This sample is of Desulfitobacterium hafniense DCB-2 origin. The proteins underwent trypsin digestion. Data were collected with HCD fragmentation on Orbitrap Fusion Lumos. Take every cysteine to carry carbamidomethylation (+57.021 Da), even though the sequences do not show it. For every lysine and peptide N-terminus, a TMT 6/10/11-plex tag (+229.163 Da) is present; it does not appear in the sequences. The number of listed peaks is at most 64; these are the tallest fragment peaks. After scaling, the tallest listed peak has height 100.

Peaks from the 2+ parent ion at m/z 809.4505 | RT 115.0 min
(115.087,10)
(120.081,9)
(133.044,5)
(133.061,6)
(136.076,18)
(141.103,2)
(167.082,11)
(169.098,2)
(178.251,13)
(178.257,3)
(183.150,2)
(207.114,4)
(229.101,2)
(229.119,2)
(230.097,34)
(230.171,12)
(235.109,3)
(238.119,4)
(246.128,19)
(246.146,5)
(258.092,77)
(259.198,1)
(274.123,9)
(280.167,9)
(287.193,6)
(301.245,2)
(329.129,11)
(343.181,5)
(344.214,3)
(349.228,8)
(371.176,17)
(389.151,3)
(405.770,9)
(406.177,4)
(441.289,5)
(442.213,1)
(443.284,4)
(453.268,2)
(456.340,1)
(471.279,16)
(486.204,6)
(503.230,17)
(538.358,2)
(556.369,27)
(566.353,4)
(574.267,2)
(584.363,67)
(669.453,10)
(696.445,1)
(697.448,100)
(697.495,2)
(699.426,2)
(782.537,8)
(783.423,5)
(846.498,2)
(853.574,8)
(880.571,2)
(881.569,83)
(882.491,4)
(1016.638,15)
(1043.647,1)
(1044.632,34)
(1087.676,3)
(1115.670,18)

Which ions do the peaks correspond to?
y1 +N at 133.061; y2 +I at 246.146; y3 +C at 406.177; y4 +P at 503.230; y5 +A at 574.267; b1 +G at 287.193; b3 +PS at 471.279; b4 +I at 584.363; b5 +I at 697.448; b7 +IA at 881.569; b8 +Y at 1044.632; b9 +A at 1115.670; y2-NH3 at 229.119; y3-NH3 at 389.151; y4-NH3 at 486.204; b3-H2O at 453.268; b4-H2O at 566.353; a1 at 259.198; a3 at 443.284; a4 at 556.369; a5 at 669.453; a7 at 853.574; a8 at 1016.638; a9 at 1087.676; int(AP-CO) at 141.103; int(AP) at 169.098; int(AY-CO) at 207.114; int(PC-CO) at 230.097; int(AY) at 235.109; int(CI-CO) at 246.128; int(PC) at 258.092; int(CI) at 274.123; int(APC) at 329.129; int(PCI) at 371.176; int(APCI) at 442.213; immonium C(cam) at 133.044; immonium Y at 136.076; whole tag at 230.171

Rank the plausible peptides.
GPSIIIAYAPCIN [high, 99%]